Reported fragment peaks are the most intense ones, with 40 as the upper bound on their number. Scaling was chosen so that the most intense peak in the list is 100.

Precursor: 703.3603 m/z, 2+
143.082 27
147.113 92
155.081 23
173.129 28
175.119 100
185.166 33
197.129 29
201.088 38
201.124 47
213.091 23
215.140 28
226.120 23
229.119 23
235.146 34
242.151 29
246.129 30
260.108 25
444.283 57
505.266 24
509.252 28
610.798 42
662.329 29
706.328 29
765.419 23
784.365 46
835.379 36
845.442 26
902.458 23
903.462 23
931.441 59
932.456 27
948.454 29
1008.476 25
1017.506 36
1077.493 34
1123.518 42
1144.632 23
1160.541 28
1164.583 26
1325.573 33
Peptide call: AAVFN[Deamidated]HFISDGVK
Probability correct: 45%
Measured neutral mass: 1404.706 Da
Identified fragments:
143.082 27 b2
147.113 92 y1
155.081 23 ?
173.129 28 ?
175.119 100 ?
185.166 33 ?
197.129 29 ?
201.088 38 ?
201.124 47 ?
213.091 23 ?
215.140 28 ?
226.120 23 ?
229.119 23 ?
235.146 34 ?
242.151 29 b3
246.129 30 ?
260.108 25 ?
444.283 57 ?
505.266 24 y5
509.252 28 y9²⁺
610.798 42 ?
662.329 29 ?
706.328 29 ?
765.419 23 y7
784.365 46 ?
835.379 36 ?
845.442 26 ?
902.458 23 y8
903.462 23 y8+i
931.441 59 ?
932.456 27 ?
948.454 29 ?
1008.476 25 ?
1017.506 36 y9
1077.493 34 ?
1123.518 42 ?
1144.632 23 ?
1160.541 28 b11
1164.583 26 y10
1325.573 33 ?

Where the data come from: The sample derives from Rattus norvegicus. Sample details: strain: Sprague-Dawley; material: liver; treatment: disulfiram; dose: 100 mg/kg body weight; medium: standard diet; time: 12 weeks. The peptides come from proteins digested with trypsin. Instrument = Q Exactive; fragmentation = HCD.